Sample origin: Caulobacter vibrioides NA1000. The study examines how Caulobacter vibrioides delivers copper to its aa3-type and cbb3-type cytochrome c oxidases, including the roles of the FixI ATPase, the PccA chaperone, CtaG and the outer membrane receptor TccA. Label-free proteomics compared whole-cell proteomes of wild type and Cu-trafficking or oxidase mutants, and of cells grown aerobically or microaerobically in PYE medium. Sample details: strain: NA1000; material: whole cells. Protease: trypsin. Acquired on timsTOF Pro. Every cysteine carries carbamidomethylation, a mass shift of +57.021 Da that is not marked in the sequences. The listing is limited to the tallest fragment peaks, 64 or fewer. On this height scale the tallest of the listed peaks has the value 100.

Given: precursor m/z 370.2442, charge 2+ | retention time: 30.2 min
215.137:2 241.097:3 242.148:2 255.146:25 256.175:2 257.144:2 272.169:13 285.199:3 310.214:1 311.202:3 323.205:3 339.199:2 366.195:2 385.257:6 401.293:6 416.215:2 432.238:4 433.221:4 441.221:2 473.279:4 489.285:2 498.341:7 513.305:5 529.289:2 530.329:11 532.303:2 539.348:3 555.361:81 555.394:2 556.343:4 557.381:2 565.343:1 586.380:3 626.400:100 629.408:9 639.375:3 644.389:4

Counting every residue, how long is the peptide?
Number of residues: 7.

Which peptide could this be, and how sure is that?
* IAGLIPR, probability 99%

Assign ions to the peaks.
{"242.148": "b3", "255.146": "y2-17", "272.169": "y2", "385.257": "y3", "498.341": "y4", "555.361": "y5", "626.400": "y6"}

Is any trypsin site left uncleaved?
None present.

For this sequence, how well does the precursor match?
Computed m/z 370.2449, giving -1.8 ppm error.

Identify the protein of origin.
TonB-dependent outer membrane receptor (CCNA_01155, A0A0H3C8S1), residues 296 to 302.

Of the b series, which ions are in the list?
b3.